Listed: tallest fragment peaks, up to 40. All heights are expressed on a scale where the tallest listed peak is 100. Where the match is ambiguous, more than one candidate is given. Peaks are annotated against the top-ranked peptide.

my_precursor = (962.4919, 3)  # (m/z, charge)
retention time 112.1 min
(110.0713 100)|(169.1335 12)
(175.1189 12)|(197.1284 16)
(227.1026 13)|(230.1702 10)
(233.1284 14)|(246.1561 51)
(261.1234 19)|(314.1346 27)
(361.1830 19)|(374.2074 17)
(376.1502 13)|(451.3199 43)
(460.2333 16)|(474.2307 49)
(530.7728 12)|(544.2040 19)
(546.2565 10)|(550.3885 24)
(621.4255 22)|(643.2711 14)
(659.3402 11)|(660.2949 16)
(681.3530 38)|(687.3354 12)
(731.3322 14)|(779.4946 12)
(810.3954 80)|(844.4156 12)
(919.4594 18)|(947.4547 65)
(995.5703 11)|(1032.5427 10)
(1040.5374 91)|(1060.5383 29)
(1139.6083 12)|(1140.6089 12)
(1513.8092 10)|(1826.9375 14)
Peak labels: {"175.1189": "y1 +R", "246.1561": "y2 +A", "361.1830": "y3 +D", "660.2949": "y6 +PSD", "731.3322": "y7 +A", "844.4156": "y8 +I", "1040.5374": "y10 +PV", "1139.6083": "y11 +V", "681.3530": "b3 +(+304.21)-FND", "810.3954": "b4 +E", "947.4547": "b5 +H", "474.2307": "b5++", "1060.5383": "b6 +I", "530.7728": "b6++", "687.3354": "b9++ +PES", "643.2711": "y6-NH3", "919.4594": "a5", "1032.5427": "a6", "169.1335": "int VP-CO", "197.1284": "int VP", "227.1026": "int PE", "233.1284": "int PY-CO", "261.1234": "int PY", "314.1346": "int PES", "374.2074": "int PYL", "110.0713": "imm. H", "1140.6089": "y11 13C"}
Possible sequences:
  (+304.21)-FNDEHIPESPYLVPVIAPSDDAR 99%
Error: -1.0 ppm
Explained intensity: 79%
Backbone bonds with an ion: 13 of 22
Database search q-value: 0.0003
Source protein: Filamin-B (FLNB, O75369)

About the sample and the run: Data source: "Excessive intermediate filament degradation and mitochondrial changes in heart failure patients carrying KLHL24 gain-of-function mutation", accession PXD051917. Species: Homo sapiens. enzyme=trypsin. Data were collected with HCD fragmentation on Orbitrap Exploris 480.